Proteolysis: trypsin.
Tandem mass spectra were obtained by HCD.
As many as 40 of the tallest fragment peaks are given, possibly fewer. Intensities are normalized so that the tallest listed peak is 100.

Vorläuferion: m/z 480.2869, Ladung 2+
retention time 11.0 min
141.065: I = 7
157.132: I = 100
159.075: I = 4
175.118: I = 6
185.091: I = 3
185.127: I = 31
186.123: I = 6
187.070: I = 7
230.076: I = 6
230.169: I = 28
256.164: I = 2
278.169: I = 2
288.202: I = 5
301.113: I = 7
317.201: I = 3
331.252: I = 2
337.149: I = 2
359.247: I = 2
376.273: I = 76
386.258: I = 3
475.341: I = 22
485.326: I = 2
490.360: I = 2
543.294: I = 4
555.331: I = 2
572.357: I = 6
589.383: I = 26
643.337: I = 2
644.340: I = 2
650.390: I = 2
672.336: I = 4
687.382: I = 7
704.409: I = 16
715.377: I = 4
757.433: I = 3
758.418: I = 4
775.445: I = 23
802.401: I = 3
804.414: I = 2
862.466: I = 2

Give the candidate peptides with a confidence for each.
AIADNVK(+229.16)
Certainty: confident

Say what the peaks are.
* 157.132 = a_2
* 159.075 = internal AD-CO
* 185.127 = b_2
* 187.070 = internal AD
* 230.076 = internal DN
* 230.169 = tag ion
* 256.164 = b_3
* 301.113 = internal ADN
* 359.247 = y_1-NH3
* 376.273 = y_1
* 475.341 = y_2
* 572.357 = y_3-NH3
* 589.383 = y_3
* 687.382 = y_4-NH3
* 704.409 = y_4
* 757.433 = y_5-H2O
* 758.418 = y_5-NH3
* 775.445 = y_5

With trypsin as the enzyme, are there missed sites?
No missed cleavages.

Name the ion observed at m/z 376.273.
Peak at m/z 376.273, assigned y_1: the last residue (K), charge 1+.